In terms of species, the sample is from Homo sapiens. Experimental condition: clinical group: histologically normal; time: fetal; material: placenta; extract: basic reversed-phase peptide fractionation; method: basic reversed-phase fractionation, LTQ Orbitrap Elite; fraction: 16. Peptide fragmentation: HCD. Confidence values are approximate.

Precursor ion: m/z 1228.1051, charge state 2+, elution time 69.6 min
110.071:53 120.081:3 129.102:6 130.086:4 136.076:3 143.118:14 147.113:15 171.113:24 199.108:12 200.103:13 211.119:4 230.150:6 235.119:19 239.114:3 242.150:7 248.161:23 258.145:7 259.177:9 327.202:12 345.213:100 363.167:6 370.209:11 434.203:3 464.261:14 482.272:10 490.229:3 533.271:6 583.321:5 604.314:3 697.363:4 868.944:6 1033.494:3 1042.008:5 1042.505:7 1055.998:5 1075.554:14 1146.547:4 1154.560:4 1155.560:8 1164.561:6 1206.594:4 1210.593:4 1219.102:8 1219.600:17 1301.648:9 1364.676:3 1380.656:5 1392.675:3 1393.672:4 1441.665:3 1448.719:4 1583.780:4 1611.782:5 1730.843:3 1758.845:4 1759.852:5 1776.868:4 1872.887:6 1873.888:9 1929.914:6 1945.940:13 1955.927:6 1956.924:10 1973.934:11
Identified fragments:
147.113,y1 +K
248.161,y2 +T
345.213,y3 +P
482.272,y4 +H
583.321,y5 +T
697.363,y6 +N
1154.560,y9 +FYF
1380.656,y11 +PE
868.944,y14^2+ +TVR
171.113,b2 +AV
242.150,b3 +A
370.209,b4 +Q
533.271,b5 +Y
604.314,b6 +A
1075.554,b10
1301.648,b12 +PE
1448.719,b13 +F
1611.782,b14 +Y
1758.845,b15 +F
1872.887,b16 +N
1973.934,b17 +T
1055.998,b18^2+ +H
129.102,y1-H2O
130.086,y1-NH3
230.150,y2-H2O
327.202,y3-H2O
464.261,y4-H2O
1955.927,b17-H2O
1956.924,b17-NH3
1146.547,b20-NH3^2+
143.118,a2
1583.780,a14
1730.843,a15
1945.940,a17
1219.102,parent-H2O^2+
1219.600,parent-NH3^2+
199.108,int(PT)
200.103,int(AQ)
211.119,int(TH-CO)
235.119,int(HP)
239.114,int(TH)
363.167,int(AQY)
434.203,int(AQYA)
110.071,Imm-H
120.081,Imm-F
136.076,Imm-Y
1759.852,b15 isotope
1873.888,b16 isotope
Putative peptide: AVAQYADTVRPEFYFNTHPTK
Confidence in the match: 99%
Molecular formula: C113H163N29O33; Calculated monoisotopic mass: 2454.1968 Da; Intensity explained: 87%; Bond coverage: 16 of 20; Source protein: Collagen alpha-3(VI) chain (COL6A3, P12111); Protein positions: 485-505